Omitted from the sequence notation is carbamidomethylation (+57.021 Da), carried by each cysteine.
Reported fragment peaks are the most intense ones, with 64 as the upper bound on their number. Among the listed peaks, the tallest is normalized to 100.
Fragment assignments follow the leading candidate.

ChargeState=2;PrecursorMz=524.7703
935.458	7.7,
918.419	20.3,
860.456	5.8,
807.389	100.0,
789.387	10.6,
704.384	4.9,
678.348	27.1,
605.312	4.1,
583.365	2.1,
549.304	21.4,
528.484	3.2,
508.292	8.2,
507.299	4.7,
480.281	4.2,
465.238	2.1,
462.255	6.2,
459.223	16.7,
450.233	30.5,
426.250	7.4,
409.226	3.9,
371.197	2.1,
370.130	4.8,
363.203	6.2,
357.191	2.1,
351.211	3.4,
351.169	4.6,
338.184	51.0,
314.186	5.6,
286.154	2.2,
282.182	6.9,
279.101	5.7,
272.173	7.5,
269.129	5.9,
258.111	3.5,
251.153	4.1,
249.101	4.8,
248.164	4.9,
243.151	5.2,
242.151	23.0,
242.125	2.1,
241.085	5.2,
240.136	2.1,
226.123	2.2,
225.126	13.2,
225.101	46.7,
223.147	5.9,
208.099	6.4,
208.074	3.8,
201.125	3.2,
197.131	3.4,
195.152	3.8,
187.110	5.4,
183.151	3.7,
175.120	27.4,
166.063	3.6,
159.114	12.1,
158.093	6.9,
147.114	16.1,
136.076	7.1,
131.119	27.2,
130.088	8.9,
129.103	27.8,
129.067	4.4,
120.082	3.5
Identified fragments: y1 at 175.12; y3 at 363.20; y4 at 450.23; y5 at 549.30; y6 at 678.35; y7 at 807.39; y8 at 935.46; b2 at 242.15; b3 at 371.20; y1-NH3 at 158.09; y7-H2O at 789.39; y8-NH3 at 918.42; y8-H2O^2 at 459.22; b2-NH3 at 225.13; int. VS-CO at 159.11; int. VS at 187.11; int. QE at 258.11
Sequence: LQEEVSSTR
ID confidence: confident
PTMs: none
Monoisotopic mass: 1047.5197 Da
Precursor mass error: +6.1 ppm
Bonds covered: 7 of 8
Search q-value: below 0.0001
Neutral mass: 1047.526 Da

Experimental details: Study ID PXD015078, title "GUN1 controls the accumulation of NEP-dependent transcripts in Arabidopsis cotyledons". The biological source of the sample is Arabidopsis thaliana. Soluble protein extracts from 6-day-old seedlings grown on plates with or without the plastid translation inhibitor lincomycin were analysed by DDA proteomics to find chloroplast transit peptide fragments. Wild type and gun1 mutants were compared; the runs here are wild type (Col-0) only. Conditions of this sample: strain: Col-0; genotype: wild type; material: seedlings (cotyledons); treatment: lincomycin; time: 6 days after sowing; extract: soluble protein fraction. Proteolysis was carried out with trypsin. Source instrument: Q Exactive.